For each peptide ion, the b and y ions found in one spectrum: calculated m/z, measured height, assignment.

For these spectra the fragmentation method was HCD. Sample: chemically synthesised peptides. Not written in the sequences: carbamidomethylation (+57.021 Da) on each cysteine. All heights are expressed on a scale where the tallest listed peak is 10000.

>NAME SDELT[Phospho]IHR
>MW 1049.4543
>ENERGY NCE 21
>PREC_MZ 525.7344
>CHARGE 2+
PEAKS
175.119[5498] [y1] 203.066[7100] [b2] 312.178[7998] [y2] 332.109[10000] [b3] 424.705[4099] [y6^2] 425.262[3899] [y3]
445.193[3000] [b4] 482.218[3301] [y7^2] 606.276[6001] [y4] 719.360[5200] [y5] 848.403[2400] [y6] 876.350[2500] [b7]

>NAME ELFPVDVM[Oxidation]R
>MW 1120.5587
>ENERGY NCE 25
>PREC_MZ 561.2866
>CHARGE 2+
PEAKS
243.134[4399] [b2] 322.154[200] [y2] 366.689[8799] [y6^2] 390.202[1200] [b3] 421.223[400] [y3] 440.223[5898] [y7^2]
536.250[1200] [y4] 635.318[700] [y5] 732.371[10000] [y6] 879.439[1500] [y7]

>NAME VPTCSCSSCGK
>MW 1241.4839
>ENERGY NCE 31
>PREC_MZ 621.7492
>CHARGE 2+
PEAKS
147.113[100] [y1] 197.128[600] [b2] 204.134[400] [y2] 298.176[300] [b3] 364.165[200] [y3] 451.197[200] [y4]
473.165[400] [y8^2] 523.689[500] [y9^2] 538.229[400] [y5] 572.215[10000] [y10^2] 698.260[500] [y6] 785.292[1300] [y7]
945.322[1600] [y8] 1046.370[2500] [y9] 1143.423[600] [y10]

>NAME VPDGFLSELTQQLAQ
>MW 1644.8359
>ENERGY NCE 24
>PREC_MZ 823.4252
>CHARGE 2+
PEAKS
147.076[10000] [y1] 218.114[7100] [y2] 331.198[1000] [y3] 629.329[1000] [b6] 801.446[1300] [y7] 845.404[1400] [b8]
958.488[3101] [b9] 1059.536[1600] [b10] 1187.594[1400] [b11] 1315.653[5098] [b12] 1428.737[3501] [b13] 1499.774[3899] [b14]

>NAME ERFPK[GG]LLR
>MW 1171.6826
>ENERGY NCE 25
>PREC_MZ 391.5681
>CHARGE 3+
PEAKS
175.119[2600] [y1] 201.147[200] [y3^2] 286.151[1400] [b2] 288.203[5801] [y2] 370.742[3401] [y5^2] 386.709[700] [b5^2]
401.287[10000] [y3] 433.219[2500] [b3] 443.251[300] [b6^2] 444.277[600] [y6^2] 522.327[700] [y7^2] 643.425[1300] [y4]
740.478[600] [y5] 772.410[300] [b5]

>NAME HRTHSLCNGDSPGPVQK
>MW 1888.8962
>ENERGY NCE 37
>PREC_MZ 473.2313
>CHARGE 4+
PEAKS
147.113[3000] [y1] 236.150[1801] [y4^2] 266.641[1899] [b4^2] 275.171[3899] [y2] 294.167[2700] [b2] 310.157[6401] [b5^2]
313.187[8599] [y6^2] 336.159[500] [b8^3] 355.167[1500] [b9^3] 356.703[400] [y7^2] 366.699[5200] [b6^2] 374.240[1300] [y3]
395.215[1000] [b3] 446.714[5000] [b7^2] 471.293[6001] [y4] 503.735[4199] [b8^2] 528.314[9502] [y5] 589.760[6099] [b10^2]
619.306[2200] [b5] 625.367[10000] [y6] 633.276[1300] [b11^2] 712.399[1700] [y7] 732.390[3701] [b6]

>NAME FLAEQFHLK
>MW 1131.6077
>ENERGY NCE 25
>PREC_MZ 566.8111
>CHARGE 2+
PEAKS
147.113[900] [y1] 260.197[1100] [y2] 261.160[7598] [b2] 332.197[1400] [b3] 397.256[900] [y3] 401.216[200] [y6^2]
436.735[3501] [y7^2] 461.239[400] [b4] 493.277[2800] [y8^2] 544.324[1000] [y4] 589.298[200] [b5] 672.383[1200] [y5]
801.425[2000] [y6] 872.462[10000] [y7] 985.547[700] [y8] 986.509[400] [b8]

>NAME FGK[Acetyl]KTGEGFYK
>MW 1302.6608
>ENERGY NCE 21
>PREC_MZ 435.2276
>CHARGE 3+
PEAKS
147.113[400] [y1] 205.097[600] [b2] 310.176[300] [y2] 375.203[400] [b3] 395.708[300] [b7^2] 465.240[600] [y8^2]
497.753[300] [b9^2] 514.266[700] [y4] 550.293[2400] [y9^2] 578.803[10000] [y10^2] 643.309[300] [y5] 700.330[500] [y6]
801.378[500] [y7] 847.431[100] [b8] 929.473[300] [y8] 994.499[300] [b9]

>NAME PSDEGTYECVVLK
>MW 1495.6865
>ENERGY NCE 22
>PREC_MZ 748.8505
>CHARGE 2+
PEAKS
147.113[3000] [y1] 185.092[3899] [b2] 260.197[3999] [y2] 300.119[3501] [b3] 359.265[2000] [y3] 429.162[5400] [b4]
458.334[400] [y4] 486.183[1200] [b5] 587.231[2100] [b6] 618.364[2700] [y5] 656.808[300] [y11^2] 700.324[1100] [y12^2]
747.407[3000] [y6] 750.294[1300] [b7] 879.337[1300] [b8] 910.470[6802] [y7] 1011.518[3601] [y8] 1068.539[10000] [y9]
1138.436[2100] [b10] 1197.582[3401] [y10] 1237.504[4399] [b11] 1312.609[6201] [y11] 1350.588[2000] [b12] 1399.641[4700] [y12]